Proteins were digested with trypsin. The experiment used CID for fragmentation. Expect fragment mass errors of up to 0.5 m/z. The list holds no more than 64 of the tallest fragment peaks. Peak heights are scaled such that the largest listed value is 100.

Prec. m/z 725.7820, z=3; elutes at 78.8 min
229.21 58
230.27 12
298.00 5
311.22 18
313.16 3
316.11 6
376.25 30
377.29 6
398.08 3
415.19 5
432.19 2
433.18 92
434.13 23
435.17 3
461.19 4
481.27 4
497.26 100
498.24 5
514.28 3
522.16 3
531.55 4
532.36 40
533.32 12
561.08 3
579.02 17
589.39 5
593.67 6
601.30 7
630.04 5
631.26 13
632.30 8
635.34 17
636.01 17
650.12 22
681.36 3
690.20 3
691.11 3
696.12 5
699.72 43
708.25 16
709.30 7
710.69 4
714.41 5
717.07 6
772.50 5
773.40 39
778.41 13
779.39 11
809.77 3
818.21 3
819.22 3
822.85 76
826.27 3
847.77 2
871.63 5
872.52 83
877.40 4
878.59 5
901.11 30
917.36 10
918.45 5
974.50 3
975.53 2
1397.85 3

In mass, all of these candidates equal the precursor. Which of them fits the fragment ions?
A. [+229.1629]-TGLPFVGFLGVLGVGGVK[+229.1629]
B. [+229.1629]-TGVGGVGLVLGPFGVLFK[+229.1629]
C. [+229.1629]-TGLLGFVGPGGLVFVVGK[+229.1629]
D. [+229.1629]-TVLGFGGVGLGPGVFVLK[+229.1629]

The answer is C. b and y ions matched to peaks: 4 for A, 3 for B, 13 for C and 1 for D.

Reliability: 0.99
Peak labels: y2 = 433.18, b16^2+ = 872.52, b15^2+ = 822.85, b13^2+ = 699.72, y3 = 532.36, b14^2+ = 773.40, y1 = 376.25, y2 M+1 = 434.13, b12^2+ = 650.12, y5 = 778.41, y4 = 631.26, y3 M+1 = 533.32, b7 = 917.36, y10^2+ = 601.30, y1 M+1 = 377.29, y4^2+ = 316.11, y11^2+ = 630.04, b7 M+1 = 918.45, y2-H2O = 415.19, y6 = 877.40, b13 = 1397.85, b6 = 818.21, y3-H2O = 514.28, b8 = 974.50